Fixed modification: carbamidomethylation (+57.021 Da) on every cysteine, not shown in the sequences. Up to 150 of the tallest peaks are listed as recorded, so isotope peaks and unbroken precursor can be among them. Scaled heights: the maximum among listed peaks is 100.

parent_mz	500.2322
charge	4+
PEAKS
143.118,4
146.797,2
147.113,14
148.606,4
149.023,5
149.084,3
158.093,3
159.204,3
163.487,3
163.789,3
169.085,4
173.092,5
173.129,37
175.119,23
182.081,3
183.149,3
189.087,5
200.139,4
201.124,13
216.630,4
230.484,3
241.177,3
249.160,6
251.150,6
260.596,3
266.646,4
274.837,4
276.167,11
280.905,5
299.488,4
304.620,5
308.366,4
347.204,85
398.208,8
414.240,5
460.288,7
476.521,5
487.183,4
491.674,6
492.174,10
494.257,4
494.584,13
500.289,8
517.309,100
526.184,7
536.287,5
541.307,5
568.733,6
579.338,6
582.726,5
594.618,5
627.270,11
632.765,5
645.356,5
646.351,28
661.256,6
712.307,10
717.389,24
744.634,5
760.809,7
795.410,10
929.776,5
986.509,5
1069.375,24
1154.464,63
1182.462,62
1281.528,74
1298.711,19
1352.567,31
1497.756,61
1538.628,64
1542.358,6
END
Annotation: 175.119 [y(1)+ +R] | 276.167 [y(2)+ +T] | 347.204 [y(3)+ +A] | 460.288 [y(4)+ +L] | 517.309 [y(5)+ +G] | 646.351 [y(6)+ +E] | 717.389 [y(7)+ +A] | 1069.375 [b(10)+] | 1182.462 [b(11)+ +L] | 1281.528 [b(12)+ +V] | 1352.567 [b(13)+ +A] | 1538.628 [b(15)+ +EG] | 158.093 [y(1)-NH3+] | 1154.464 [a(11)+] | 173.092 [internal AT] | 173.129 [internal SL-CO] | 201.124 [internal SL]
Peptide: DTNGENIAESLVAEGLATR with a calcium ion in place of two protons (+37.947 Da) (unlocalised)
Match probability: 0.90
Alternatives: n/a

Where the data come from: The sample derives from Mus musculus. Recorded for this sample: material: RNA pull-down eluate from differentiated neuronal cell lysate; extract: desthiobiotinylated RNA affinity purification. Proteolytic enzyme: trypsin. Spectrometer: Q Exactive HF. These are deconvoluted peaks, so an ion of higher charge, the precursor included, can appear at its 1+ m/z.